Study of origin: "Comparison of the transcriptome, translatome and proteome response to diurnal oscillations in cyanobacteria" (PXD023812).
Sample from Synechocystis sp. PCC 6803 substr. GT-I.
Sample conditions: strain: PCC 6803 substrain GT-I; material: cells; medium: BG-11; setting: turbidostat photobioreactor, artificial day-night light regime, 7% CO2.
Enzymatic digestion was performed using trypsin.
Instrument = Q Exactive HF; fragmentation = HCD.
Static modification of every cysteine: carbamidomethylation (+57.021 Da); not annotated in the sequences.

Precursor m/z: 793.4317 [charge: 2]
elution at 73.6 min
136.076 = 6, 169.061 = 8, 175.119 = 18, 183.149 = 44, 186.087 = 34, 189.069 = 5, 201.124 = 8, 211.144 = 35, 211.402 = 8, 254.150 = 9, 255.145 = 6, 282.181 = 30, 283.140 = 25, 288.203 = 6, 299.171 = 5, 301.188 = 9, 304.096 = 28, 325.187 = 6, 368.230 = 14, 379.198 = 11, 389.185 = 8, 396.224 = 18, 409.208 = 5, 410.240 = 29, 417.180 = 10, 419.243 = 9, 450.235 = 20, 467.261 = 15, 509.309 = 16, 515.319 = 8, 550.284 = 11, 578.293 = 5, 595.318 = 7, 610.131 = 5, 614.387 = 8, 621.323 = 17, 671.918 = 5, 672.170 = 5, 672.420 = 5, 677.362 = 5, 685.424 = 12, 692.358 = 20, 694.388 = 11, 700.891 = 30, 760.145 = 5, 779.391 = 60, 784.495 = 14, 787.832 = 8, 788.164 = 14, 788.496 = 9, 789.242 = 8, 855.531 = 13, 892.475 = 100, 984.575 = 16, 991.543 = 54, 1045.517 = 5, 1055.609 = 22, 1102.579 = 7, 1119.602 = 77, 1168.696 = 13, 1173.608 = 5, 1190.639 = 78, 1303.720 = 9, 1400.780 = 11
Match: ANPLAQVLSAAMMLR [secure]
Mods: none | Theoretical neutral mass: 1584.8480 Da | Error: +0.5 ppm | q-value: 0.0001 | Species: Synechocystis sp. | Precursor neutral mass: 1584.849 Da
Labelled peaks:
892.48,y8
1190.64,y11
1119.60,y10
779.39,y7
991.54,y9
183.15,internal PL-28
211.14,internal PL
186.09,b2
700.89,y13^2+
282.18,internal PLA
410.24,internal PLAQ
283.14,b3
692.36,y6
450.24,b5-17
175.12,y1
396.22,b4
621.32,y5
509.31,internal PLAQV
467.26,b5
368.23,a4
1400.78,y13
379.20,b4-17
550.28,y4
694.39,b7
419.24,y3
1303.72,y12
201.12,internal LS
169.06,b2-17
595.32,b6
1102.58,y10-17
255.15,a3
288.20,y2
325.19,internal NPL
1173.61,y11-17
299.17,internal AQV
677.36,b7-17
578.29,b6-17